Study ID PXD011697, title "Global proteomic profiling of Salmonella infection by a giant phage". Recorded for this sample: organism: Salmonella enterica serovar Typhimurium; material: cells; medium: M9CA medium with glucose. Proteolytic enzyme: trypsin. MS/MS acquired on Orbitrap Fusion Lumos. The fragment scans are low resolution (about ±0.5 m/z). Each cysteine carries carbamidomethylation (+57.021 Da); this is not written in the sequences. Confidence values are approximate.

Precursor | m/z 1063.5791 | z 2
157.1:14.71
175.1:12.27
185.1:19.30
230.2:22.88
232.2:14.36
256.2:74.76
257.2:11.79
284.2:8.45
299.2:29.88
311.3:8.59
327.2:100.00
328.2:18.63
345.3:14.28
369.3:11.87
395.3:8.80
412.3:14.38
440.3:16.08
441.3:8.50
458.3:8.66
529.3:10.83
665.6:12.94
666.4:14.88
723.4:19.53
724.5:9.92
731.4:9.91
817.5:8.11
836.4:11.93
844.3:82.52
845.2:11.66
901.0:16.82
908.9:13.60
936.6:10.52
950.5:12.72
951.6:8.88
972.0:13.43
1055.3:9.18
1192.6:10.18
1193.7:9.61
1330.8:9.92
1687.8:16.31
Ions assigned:
- y(1) +R, 175.1
- y(2) +G, 232.2
- y(3) +I, 345.3
- y(4) +I, 458.3
- y(5) +A, 529.3
- y(7) +GH, 723.4
- y(8) +I, 836.4
- y(9) +N, 950.5
- y(11) +EL, 1192.6
- y(12)(2+) +H, 665.6
- y(15)(2+) +PEM, 844.3
- y(16)(2+) +L, 901.0
- y(18)(2+) +AA, 972.0
- b(2) +AI, 185.1
- b(3) +A, 256.2
- b(4) +A, 327.2
- b(5) +L, 440.3
- a(4), 299.2
- a(5), 412.3
- a(2) or y(1)-H2O, 157.1
- y(6) or b(7), 666.4
- y(7) 13C, 724.5
- y(9) 13C, 951.6
- y(11) 13C, 1193.7
Proposed peptide: AIAALPEMHELNIGHAIIGR
Match confidence: 0.65
Runners-up: AIAAIPEMHELNIGHAIIGR (confidence 0.30)
These differ only by I and L, which have the same mass.
Measured neutral mass: 2125.144 Da